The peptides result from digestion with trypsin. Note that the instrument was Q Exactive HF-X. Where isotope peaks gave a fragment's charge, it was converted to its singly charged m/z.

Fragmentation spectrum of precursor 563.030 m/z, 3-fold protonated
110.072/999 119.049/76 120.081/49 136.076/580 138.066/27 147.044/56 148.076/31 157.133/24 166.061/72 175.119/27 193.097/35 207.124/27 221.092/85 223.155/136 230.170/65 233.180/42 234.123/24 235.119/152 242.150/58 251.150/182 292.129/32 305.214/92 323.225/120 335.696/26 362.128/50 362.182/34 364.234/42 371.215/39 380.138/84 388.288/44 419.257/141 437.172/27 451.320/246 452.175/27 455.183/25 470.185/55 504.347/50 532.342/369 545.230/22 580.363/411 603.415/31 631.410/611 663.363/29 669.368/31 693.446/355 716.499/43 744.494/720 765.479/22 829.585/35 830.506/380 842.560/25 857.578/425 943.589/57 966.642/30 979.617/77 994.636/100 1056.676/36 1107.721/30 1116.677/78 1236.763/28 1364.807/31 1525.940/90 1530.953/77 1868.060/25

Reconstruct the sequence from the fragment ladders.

The precursor ion at m/z 563.030 carries charge 3+, so its neutral mass is 1686.068 Da.

y series, C-terminal residue first, counted from water plus a proton (19.018):
y1 451.320: +432.302 = K(+304.21)
y2 580.363: +129.043 = E
y3 693.446: +113.083 = L/I
y4 830.506: +137.060 = H
y5 943.589: +113.083 = L/I
y6 1056.676: +113.087 = L/I
From the final y ion to the whole peptide (MH+): 630.40 = a gap that this step does not resolve

b series, N-terminal residue first, counted from a proton (1.007):
b1 419.257: +418.250 = N with the terminal +304.21
b2 532.342: +113.085 = L/I
b3 631.410: +99.068 = V
b4 744.494: +113.084 = L/I
b5 857.578: +113.084 = L/I
b6 994.636: +137.058 = H
b7 1107.721: +113.085 = L/I
b8 1236.763: +129.042 = E
MH+ less water exceeds the last b ion by 432.30, corresponding to K(+304.21)

The matched peptide is (tmtpro)-NIVLLHLEK(tmtpro), calculated mass 1686.069 Da. Caveat: nothing in these steps tells L from I.

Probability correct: 99%
Interpreted peaks: immonium H (110.072), int(LH-CO) (223.155), int(LH) (251.150), whole tag (305.214), int(LLH) (364.234), b1 (419.257), y1 (451.320), a2 (504.347), b2 (532.342), y2 (580.363), a3 (603.415), b3 (631.410), y3 (693.446), a4 (716.499), b4 (744.494), a5 (829.585), y4 (830.506), b5 (857.578), y5 (943.589), a6 (966.642), b6 (994.636), y6 (1056.676), b7 (1107.721), b8 (1236.763)